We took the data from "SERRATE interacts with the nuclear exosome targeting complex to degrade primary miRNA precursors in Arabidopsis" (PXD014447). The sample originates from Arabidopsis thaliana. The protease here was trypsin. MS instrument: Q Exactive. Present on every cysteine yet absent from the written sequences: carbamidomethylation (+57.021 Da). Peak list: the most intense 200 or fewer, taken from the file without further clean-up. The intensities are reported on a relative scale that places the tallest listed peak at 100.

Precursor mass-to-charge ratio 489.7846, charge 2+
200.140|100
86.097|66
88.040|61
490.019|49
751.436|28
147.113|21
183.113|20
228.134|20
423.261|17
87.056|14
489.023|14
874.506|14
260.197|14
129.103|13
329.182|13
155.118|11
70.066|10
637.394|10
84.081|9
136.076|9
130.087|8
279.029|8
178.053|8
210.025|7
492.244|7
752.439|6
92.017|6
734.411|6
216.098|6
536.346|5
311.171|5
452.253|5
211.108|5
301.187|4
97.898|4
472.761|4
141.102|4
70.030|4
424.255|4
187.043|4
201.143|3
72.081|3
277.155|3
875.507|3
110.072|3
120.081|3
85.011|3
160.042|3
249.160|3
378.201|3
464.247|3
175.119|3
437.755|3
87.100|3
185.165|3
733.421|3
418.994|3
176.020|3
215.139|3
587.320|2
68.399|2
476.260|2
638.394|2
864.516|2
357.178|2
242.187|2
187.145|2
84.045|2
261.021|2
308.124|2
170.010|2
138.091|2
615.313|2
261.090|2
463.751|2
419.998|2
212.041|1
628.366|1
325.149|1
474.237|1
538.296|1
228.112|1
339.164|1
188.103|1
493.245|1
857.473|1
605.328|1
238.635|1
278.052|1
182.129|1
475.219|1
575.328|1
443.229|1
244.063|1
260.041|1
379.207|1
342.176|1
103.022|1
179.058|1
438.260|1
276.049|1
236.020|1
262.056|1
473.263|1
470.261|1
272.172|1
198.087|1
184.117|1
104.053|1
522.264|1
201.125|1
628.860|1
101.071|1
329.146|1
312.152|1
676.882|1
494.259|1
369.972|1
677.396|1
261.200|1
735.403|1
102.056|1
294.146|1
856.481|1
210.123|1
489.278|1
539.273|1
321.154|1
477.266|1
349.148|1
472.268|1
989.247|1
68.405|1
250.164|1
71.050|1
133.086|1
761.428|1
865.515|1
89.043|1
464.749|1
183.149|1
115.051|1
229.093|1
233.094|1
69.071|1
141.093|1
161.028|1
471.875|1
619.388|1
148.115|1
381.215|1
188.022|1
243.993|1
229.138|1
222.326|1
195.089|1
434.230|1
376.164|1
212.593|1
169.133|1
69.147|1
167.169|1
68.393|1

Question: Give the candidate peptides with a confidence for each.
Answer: NLNTLYLK (99%)

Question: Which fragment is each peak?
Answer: 84.081 (Imm-K-NH3) | 86.097 (Imm-L/I) | 87.056 (a1) | 87.100 (Imm-L/I iso1) | 129.103 (y1-H2O) | 130.087 (y1-NH3) | 136.076 (Imm-Y) | 147.113 (y1) | 148.115 (y1 iso1) | 187.145 (int. TL-CO) | 188.103 (int. NT-CO) | 198.087 (int. NT-H2O) | 200.140 (a2) | 201.143 (a2 iso1) | 210.123 (b2-H2O) | 211.108 (b2-NH3) | 215.139 (int. TL) | 216.098 (int. NT) | 228.134 (b2) | 229.138 (b2 iso1) | 242.187 (y2-H2O) | 249.160 (int. LY-CO) | 250.164 (int. LY-CO iso1) | 260.197 (y2) | 261.200 (y2 iso1) | 277.155 (int. LY) | 311.171 (int. LNT-H2O) | 325.149 (b3-NH3) | 329.182 (int. LNT) | 342.176 (b3) | 378.201 (int. TLY) | 379.207 (int. TLY iso1) | 423.261 (y3) | 424.255 (y7-NH3++) | 443.229 (b4) | 492.244 (int. NTLY) | 493.245 (int. NTLY iso1) | 536.346 (y4) | 538.296 (b5-H2O) | 619.388 (y5-H2O) | 637.394 (y5) | 638.394 (y5 iso1) | 733.421 (y6-H2O) | 734.411 (y6-NH3) | 751.436 (y6) | 752.439 (y6 iso1) | 864.516 (y7) | 865.515 (y7 iso1)

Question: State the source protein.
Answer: Leucine-rich repeat protein FLOR 1 (FLR1, Q9LH52), residues 116 to 123 (not unique: other genes encoding it, 1).

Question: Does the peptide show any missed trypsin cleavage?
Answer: Count: 0.